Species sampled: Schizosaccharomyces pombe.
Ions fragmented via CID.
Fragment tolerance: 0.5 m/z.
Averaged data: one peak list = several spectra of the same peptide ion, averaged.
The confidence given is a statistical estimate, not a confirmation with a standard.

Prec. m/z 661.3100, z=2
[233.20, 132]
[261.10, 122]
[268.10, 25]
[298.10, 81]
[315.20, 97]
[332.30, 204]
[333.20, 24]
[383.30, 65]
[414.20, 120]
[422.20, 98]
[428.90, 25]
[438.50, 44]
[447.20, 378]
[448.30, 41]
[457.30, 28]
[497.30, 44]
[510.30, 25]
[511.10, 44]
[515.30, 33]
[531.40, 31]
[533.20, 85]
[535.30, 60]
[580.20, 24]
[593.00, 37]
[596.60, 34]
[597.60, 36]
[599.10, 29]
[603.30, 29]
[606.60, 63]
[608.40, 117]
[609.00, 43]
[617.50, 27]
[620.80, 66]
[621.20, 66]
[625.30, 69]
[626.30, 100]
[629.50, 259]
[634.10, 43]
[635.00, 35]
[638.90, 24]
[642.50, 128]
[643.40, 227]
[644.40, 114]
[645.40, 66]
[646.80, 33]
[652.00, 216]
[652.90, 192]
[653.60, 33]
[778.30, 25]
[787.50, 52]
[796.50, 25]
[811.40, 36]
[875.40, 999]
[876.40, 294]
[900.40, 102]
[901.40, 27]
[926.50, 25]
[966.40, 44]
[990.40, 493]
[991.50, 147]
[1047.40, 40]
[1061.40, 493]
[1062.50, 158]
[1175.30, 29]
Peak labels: 233.20 a2, 261.10 b2, 332.30 y5++ or b3, 422.20 y3, 447.20 b4, 448.30 b4 13C, 531.40 y9++, 535.30 y4, 778.30 y6, 875.40 y7, 876.40 y7 13C, 900.40 b8, 901.40 b8 13C, 990.40 y8, 991.50 y8 13C, 1047.40 b9, 1061.40 y9, 1062.50 y9 13C
Candidate: M[Oxidation]IADPDQLM[Oxidation]QK (very high, 99%)
Modifications: oxidation on M1 and oxidation on M9
Monoisotopic mass: 1320.6054 Da
Share of listed intensity explained: 56%
Bond coverage: 7 of 10
Order not fixed by the main ion series: M1-I2, D6-Q7, Q10-K11